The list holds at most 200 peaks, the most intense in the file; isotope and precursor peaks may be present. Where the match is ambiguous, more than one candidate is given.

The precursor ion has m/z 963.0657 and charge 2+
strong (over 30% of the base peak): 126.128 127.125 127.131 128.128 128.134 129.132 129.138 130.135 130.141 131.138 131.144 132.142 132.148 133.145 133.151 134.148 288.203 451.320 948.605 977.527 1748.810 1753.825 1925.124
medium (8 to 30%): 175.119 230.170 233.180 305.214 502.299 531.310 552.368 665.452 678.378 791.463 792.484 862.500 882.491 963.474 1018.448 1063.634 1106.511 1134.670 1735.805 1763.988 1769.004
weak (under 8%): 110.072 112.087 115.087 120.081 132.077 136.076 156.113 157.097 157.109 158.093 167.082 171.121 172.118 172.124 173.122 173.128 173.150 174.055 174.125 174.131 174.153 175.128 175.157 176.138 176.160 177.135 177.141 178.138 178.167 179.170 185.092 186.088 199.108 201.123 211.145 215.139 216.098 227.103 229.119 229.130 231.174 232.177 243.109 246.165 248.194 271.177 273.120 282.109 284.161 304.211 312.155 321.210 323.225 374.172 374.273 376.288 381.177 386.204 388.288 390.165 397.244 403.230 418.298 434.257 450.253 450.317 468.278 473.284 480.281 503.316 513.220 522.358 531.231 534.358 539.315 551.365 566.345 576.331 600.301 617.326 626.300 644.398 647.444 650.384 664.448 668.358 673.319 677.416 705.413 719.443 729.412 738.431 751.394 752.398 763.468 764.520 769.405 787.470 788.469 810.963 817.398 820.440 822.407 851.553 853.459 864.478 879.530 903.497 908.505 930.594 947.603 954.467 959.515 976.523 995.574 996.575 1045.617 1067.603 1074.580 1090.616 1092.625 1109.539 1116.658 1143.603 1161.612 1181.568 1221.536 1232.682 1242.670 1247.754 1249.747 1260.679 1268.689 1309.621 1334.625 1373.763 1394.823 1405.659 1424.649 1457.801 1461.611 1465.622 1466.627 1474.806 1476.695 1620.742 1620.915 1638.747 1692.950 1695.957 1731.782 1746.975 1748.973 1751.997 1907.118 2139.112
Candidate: (+304.21)-PEFLADPSVLTK(+304.21)
Conf.: 0.99
Runners-up: -
Modifications: a TMTpro tag on the N-terminus and a TMTpro tag on K12
Theoretical neutral mass: 1924.1167 Da
Precursor error: +0.1 ppm
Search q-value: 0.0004
Observed mass: 1924.117 Da
Order taken from the database: P1-E2
Fragment ions:
948.605 → y6
977.527 → b6
134.148 → tag reporter
1925.124 → p
131.138 → tag reporter
132.148 → tag reporter
128.128 → tag reporter
132.142 → tag reporter
129.138 → tag reporter
128.134 → tag reporter
133.145 → tag reporter
129.132 → tag reporter
131.144 → tag reporter
130.141 → tag reporter
133.151 → tag reporter
127.131 → tag reporter
127.125 → tag reporter
130.135 → tag reporter
126.128 → tag reporter
451.320 → y1
678.378 → b3
552.368 → y2
665.452 → y3
791.463 → b4
531.310 → b2
862.500 → b5
305.214 → whole tag
1063.634 → y7
1134.670 → y8
650.384 → a3
1260.679 → b9
764.520 → y4
1161.612 → b8
763.468 → a4
930.594 → y6-H2O
1247.754 → y9
1373.763 → b10
1394.823 → y10
120.081 → immonium F
503.316 → a2
1143.603 → b8-H2O
851.553 → y5
1242.670 → b9-H2O
1232.682 → a9
1474.806 → b11
397.244 → int(PSVL)
284.161 → int(PSV)
959.515 → b6-H2O
185.092 → int(PS)
167.082 → int(PS-H2O)
374.273 → a1
157.097 → int(PS-CO)
1045.617 → y7-H2O
534.358 → y2-H2O
1074.580 → b7
1116.658 → y8-H2O
647.444 → y3-H2O
215.139 → int(LT)

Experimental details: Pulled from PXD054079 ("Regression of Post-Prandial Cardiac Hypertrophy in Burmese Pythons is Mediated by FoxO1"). The sample is from Python bivittatus. Sample details: material: heart ventricle tissue; mixed: pooled feeding timepoints (TMT multiplex). Peptides were produced with trypsin as the protease. MS instrument: Q Exactive HF-X. Peaks come from MaxQuant's processed lists, in which most multiply charged fragments are given as 1+.